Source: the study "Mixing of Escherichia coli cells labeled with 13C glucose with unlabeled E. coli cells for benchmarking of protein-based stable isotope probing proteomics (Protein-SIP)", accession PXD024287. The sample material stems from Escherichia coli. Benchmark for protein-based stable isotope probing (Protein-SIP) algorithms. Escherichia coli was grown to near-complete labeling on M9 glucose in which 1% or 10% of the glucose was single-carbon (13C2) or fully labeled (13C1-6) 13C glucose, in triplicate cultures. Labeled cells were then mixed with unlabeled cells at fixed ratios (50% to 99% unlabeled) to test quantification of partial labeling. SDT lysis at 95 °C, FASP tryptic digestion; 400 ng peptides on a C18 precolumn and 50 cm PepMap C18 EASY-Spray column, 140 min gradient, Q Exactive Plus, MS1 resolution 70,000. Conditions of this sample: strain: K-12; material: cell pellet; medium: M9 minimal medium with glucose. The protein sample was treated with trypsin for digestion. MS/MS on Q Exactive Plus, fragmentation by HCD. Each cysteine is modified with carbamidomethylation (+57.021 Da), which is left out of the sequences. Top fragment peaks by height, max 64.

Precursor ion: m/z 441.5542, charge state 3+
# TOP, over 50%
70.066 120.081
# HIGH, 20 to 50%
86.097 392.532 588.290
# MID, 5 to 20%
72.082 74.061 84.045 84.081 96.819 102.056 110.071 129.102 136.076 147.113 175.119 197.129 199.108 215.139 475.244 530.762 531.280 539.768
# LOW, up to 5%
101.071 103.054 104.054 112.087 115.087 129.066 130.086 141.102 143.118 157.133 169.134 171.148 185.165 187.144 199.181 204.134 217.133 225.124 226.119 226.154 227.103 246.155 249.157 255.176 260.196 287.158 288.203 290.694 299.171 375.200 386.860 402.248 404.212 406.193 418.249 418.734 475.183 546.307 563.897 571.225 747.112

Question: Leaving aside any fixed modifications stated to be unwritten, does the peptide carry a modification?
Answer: No, none to report.

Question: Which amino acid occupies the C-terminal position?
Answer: The residue is arginine (R).

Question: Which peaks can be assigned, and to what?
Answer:
y1 +R	175.119
y2 +I	288.203
y3 +N	402.248
y4 +E	531.280
y7++ +FRD	475.244
y8++ +E	539.768
y9++ +P	588.290
y9+++	392.532
y8-H2O++	530.762
a2	217.133
internal PE-CO	199.108
internal PE	227.103
P immonium	70.066
E-H2O immonium	84.045
L/I immonium	86.097
E immonium	102.056
R-NH3 immonium	112.087
F immonium	120.081

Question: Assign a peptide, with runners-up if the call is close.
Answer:
- FPEFRDENIR - confident